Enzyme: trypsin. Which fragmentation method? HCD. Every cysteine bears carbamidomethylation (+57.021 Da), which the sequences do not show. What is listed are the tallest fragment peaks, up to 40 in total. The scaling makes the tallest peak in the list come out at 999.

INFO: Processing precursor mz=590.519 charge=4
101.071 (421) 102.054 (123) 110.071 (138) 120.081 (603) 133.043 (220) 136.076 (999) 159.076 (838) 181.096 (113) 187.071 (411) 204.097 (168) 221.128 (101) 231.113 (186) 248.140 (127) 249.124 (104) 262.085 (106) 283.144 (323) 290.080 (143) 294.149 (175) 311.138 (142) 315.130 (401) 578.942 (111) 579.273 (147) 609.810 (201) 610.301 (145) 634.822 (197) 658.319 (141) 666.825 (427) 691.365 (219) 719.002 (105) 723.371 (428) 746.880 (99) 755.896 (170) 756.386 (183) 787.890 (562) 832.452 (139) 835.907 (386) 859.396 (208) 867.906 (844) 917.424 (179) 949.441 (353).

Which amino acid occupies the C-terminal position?
K = lysine.

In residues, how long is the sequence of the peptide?
It contains 19 residues.

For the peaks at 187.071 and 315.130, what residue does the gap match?
Here the gap is 128.059, a match for glutamine (Q) with its residue mass of 128.059.

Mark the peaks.
294.149 y2 +M[Oxidation]K | 609.810 y10++ | 666.825 y11++ +N | 723.371 y12++ +L | 787.890 y13++ +E | 867.906 y14++ +C | 578.942 y14+++ | 949.441 y15++ +Y | 187.071 b2 +DA | 315.130 b3 +Q | 658.319 y11-NH3++ | 755.896 y13-CH4SO++ | 835.907 y14-CH4SO++ | 859.396 y14-NH3++ | 159.076 a2 | 262.085 CE-CO internal | 283.144 FY-CO internal | 290.080 CE internal | 311.138 FY internal | 101.071 Q immonium | 102.054 E immonium | 110.071 H immonium | 120.081 F immonium | 133.043 C(cam) immonium | 136.076 Y immonium | 579.273 y14+++ 13C

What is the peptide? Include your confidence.
DAQFYCELNYRLPSGNHM[Oxidation]K (99%)

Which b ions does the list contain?
b2 and b3.

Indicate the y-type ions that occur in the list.
y2, y10, y11, y12, y13, y14 and y15.

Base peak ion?
m/z 136.076 is Y immonium: the immonium ion of tyrosine.